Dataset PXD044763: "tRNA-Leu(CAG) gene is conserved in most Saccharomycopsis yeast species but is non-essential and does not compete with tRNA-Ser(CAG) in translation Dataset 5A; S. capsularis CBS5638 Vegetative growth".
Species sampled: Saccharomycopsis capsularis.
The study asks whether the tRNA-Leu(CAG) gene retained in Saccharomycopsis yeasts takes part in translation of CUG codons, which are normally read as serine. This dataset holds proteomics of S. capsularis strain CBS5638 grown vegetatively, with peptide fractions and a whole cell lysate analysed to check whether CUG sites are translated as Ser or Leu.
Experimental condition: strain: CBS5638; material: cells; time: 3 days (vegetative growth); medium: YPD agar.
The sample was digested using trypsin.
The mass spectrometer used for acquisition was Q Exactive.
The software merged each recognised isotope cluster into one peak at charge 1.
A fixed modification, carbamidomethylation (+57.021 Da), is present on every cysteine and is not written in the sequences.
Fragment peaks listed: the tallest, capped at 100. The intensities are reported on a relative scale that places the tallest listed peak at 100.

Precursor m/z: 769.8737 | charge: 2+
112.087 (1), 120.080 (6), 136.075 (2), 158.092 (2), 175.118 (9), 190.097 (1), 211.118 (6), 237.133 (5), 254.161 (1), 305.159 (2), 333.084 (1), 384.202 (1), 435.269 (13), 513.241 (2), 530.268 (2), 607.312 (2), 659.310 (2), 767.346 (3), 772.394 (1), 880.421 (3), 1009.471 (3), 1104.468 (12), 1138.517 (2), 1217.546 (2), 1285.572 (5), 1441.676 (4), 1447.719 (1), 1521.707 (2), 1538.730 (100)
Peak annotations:
  175.118 y1
  435.269 y3
  607.312 y5
  767.346 y6
  880.421 y7
  1009.471 y8
  1138.517 y9
  1285.572 y10
  1441.676 y11
  254.161 b2
  530.268 b4
  659.310 b5
  772.394 b6
  1104.468 b9
  1217.546 b10
  158.092 y1-NH3
  305.159 y2-NH3
  237.133 b2-NH3
  384.202 b3-NH3
  513.241 b4-NH3
  1538.730 prec
  333.084 internal CGD
  112.087 imm R-NH3
  120.080 imm F
Leading candidate: (+26.02)-ARFEELCGDLFR
Certainty: 0.90
Close rivals: n/a
Mods: an acetaldehyde adduct on the N-terminus
Monoisotopic mass: 1537.7347 Da
Intensity explained: 94%
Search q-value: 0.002
Measured neutral mass: 1537.733 Da
Order not shown by the fragments: G8-D9